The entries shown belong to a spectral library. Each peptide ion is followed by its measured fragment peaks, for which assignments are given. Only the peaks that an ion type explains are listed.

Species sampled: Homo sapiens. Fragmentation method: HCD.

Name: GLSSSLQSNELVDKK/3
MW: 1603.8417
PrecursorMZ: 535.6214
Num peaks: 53
129.102 175 y1-H2O
130.086 50 y1-NH3
143.118 999 a2
147.077 40 int. SS-CO
147.113 139 y1
157.061 34 int. SS-H2O
171.113 271 b2
173.128 84 int. LS-CO
175.071 41 int. SS
187.108 24 y3-NH3++
201.123 82 int. LS
226.082 47 int. NE-H2O
242.150 44 int. LQ
244.093 136 int. NE
244.129 29 int. DK
257.197 23 y2-H2O
258.145 49 b3
262.103 59 int. SSS
275.207 245 y2
329.182 62 int. SLQ
331.126 24 int. SNE
339.166 24 int. NEL-H2O
357.176 76 int. NEL
375.187 30 int. LSSS
390.234 137 y3
444.210 25 int. SNEL
489.303 122 y4
521.779 36 y9-H2O++
522.273 80 y9-NH3++
527.284 41 b6-H2O
529.617 26 parent-H2O+++
529.954 29 parent-H2O+++ M+1
530.785 49 y9++
587.329 97 y10++
602.389 82 y5
621.839 34 y11-H2O++
630.843 202 y11++
665.357 22 y12-H2O++
674.359 174 y12++
708.876 66 y13-H2O++
709.368 81 y13-NH3++
717.875 711 y13++
731.429 59 y6
828.446 26 y7-NH3
845.472 70 y7
914.497 25 y8-H2O
915.476 46 y8-NH3
932.504 307 y8
1042.552 35 y9-H2O
1043.540 106 y9-NH3
1060.564 157 y9
1173.646 40 y10
1260.680 31 y11
Match confidence: high

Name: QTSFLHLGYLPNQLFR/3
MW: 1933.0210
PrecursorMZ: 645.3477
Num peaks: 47
136.076 135 immonium Y
175.119 63 y1
202.118 15 a2
212.103 71 b2-H2O
213.087 35 b2-NH3
223.155 13 int. LH-CO
230.114 27 b2
251.151 58 int. LH
322.188 49 y2
334.177 17 int. LGY
340.163 44 int. PNQ
348.676 207 b6-H2O++
379.203 44 y6-NH3++
387.716 250 y6++
405.219 41 b7-H2O++
433.730 132 b8-H2O++
435.271 62 y3
444.256 12 y7++
446.202 29 b4-H2O
447.192 15 b4-NH3
471.238 17 int. HLGY
485.249 29 int. SFLH
515.262 110 b9-H2O++
546.307 31 y4-NH3
559.286 122 b5-H2O
563.329 96 y4
571.803 16 b10-H2O++
639.678 40 parent-NH3+++
660.344 45 y5-NH3
677.371 190 y5
696.352 45 b6-H2O
697.323 96 b6-NH3
714.359 12 b6
757.395 68 y6-NH3
774.425 999 y6
810.412 70 b7-NH3
852.965 31 y14++
867.436 219 b8-NH3
887.512 104 y7
1029.520 16 b9-H2O
1030.500 281 b9-NH3
1047.530 40 b9
1050.574 78 y8
1107.595 305 y9
1143.579 89 b10-NH3
1220.679 112 y10
1357.741 35 y11
Match confidence: high

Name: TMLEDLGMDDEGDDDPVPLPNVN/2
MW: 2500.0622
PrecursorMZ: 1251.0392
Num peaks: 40
133.061 17 y1
183.149 34 int. PL-CO
184.108 34 int. PN-CO
205.101 18 a2
211.144 33 int. PL
212.103 392 int. PN
214.119 32 y2-H2O
232.130 44 y2
233.096 36 b2
243.135 11 int. LE
311.171 352 int. PNV
346.175 39 b3
358.162 31 int. LED
422.239 49 int. PLPN
425.215 23 y4-H2O
426.198 210 y4-NH3
443.225 999 y4
475.223 18 b4
521.308 178 int. PLPNV
556.310 34 y5
572.236 37 b5-H2O
590.250 34 b5
636.336 56 y6-NH3
653.362 475 y6
675.337 12 a6
685.320 31 b6-H2O
703.332 26 b6
742.345 30 b7-H2O
760.360 22 b7
849.484 26 y8
873.378 13 b8-H2O
891.393 19 b8
1006.422 18 b9
1121.438 19 b10
1232.474 12 b11-H2O
1422.528 13 b13
1634.573 12 b15-H2O
1635.580 14 b15-H2O M+1
1652.582 19 b15
1653.588 24 b15 M+1
Match confidence: high

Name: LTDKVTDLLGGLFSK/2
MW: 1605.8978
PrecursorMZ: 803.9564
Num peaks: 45
120.081 198 immonium F
129.102 499 y1-H2O
130.087 48 y1-NH3
147.113 134 y1
171.112 41 int. LG
187.143 121 a2
197.128 43 b2-H2O
215.139 126 b2
216.133 55 y2-H2O
228.133 43 int. LGG
234.144 267 y2
244.129 429 int. DK
312.156 38 b3-H2O
327.166 35 int. TDK-H2O
330.167 57 b3
343.198 52 int. DKV
345.176 58 int. TDK
381.213 279 y3
440.251 42 b4-H2O
444.245 141 int. TDKV
458.261 199 b4
494.299 46 y4
539.317 145 b5-H2O
551.320 96 y5
557.331 419 b5
608.341 485 y6
639.377 120 y12++
640.366 44 b6-H2O
658.376 111 b6
696.889 152 y13++
721.419 188 y7
747.414 155 y14++
773.405 110 b7
794.952 276 parent-H2O++
834.509 332 y8
886.485 182 b8
949.536 309 y9
999.577 94 b9
1050.584 999 y10
1113.610 163 b11
1131.649 37 y11-H2O
1149.646 590 y11
1226.693 59 b12
1277.744 52 y12
1392.773 51 y13
Match confidence: high

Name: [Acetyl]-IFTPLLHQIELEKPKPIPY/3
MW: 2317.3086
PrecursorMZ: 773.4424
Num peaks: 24
120.080 128 immonium F
128.106 722 a1
183.148 92 int. PL-CO
211.143 98 int. PL
215.137 48 int. IE-CO
226.155 45 int. KP
243.133 49 int. IE
275.175 611 a2
279.133 999 y2
285.159 108 b2-H2O
303.169 526 b2
312.190 49 int. TPL
404.217 159 b3
436.292 93 int. PKPI
489.268 93 y4
589.345 50 int. PLLHQ
714.418 183 y6
796.437 225 y13++
842.514 85 y7
958.051 546 y16++
999.567 144 y17-H2O++
1008.566 307 y17++
1020.615 96 b17++
1084.653 93 y9
Match confidence: high

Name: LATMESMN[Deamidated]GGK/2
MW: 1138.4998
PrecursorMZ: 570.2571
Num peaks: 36
84.045 116 immonium E-H2O
84.081 80 immonium K-NH3
86.097 999 immonium L/I
102.056 80 immonium E
104.053 151 immonium M
129.102 170 y1-H2O
130.086 63 y1-NH3
145.097 14 int. AT-CO
147.113 175 y1
157.134 439 a2
173.092 44 int. AT
185.129 429 b2
204.134 39 y2
205.101 203 int. TM-CO
215.085 33 int. TM-H2O
230.077 25 int. N[Deamidated]GG
233.096 123 int. TM
261.091 16 int. ME
261.156 236 y3
268.165 64 b3-H2O
286.176 140 b3
362.138 27 int. TME
376.183 117 y4
427.675 16 y8++
469.190 30 y9-H2O++
504.709 97 y10-H2O++
507.224 71 y5
561.254 52 parent-H2O++
594.254 243 y6
705.289 85 y7-H2O
723.297 451 y7
854.337 234 y8
937.368 26 y9-H2O
955.385 376 y9
1008.416 39 y10-H2O
1026.424 145 y10
Match confidence: high